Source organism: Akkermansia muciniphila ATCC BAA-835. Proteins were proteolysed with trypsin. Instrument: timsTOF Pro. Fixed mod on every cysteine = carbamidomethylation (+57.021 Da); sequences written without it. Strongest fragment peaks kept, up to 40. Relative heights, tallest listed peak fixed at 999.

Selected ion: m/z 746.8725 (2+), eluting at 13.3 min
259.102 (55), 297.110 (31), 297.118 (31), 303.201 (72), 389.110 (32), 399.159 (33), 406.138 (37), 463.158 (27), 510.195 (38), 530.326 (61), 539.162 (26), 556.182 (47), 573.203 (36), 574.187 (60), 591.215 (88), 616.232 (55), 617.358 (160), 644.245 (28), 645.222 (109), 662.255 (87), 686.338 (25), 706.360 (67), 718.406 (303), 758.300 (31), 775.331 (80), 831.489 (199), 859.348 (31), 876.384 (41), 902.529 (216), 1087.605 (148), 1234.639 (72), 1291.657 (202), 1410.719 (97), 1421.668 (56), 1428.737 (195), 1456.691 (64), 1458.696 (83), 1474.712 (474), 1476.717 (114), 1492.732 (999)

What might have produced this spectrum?
SNGM[Oxidation]GQALTSNLGVK [confident]

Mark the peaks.
precursor = 1492.73; y7 = 718.41; y9 = 902.53; y13 = 1291.66; y8 = 831.49; y6 = 617.36; y11 = 1087.61; b7-17 = 645.22; b6 = 591.22; b7 = 662.26; b8 = 775.33; y12 = 1234.64; y3 = 303.20; y5 = 530.33; b6-17 = 574.19; b3 = 259.10; b9 = 876.38; b4 = 406.14; b6-18 = 573.20; b5-64 = 399.16; b4-17 = 389.11; b7-18 = 644.25; b5 = 463.16

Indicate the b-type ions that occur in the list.
b3, b4, b5, b6, b7, b8 and b9.

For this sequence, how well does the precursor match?
Calculated m/z: 746.8748; error: -3.1 ppm.

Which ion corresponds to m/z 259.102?
The ion b3 accounts for m/z 259.102: the first 3 residues (SNG), charge 1+.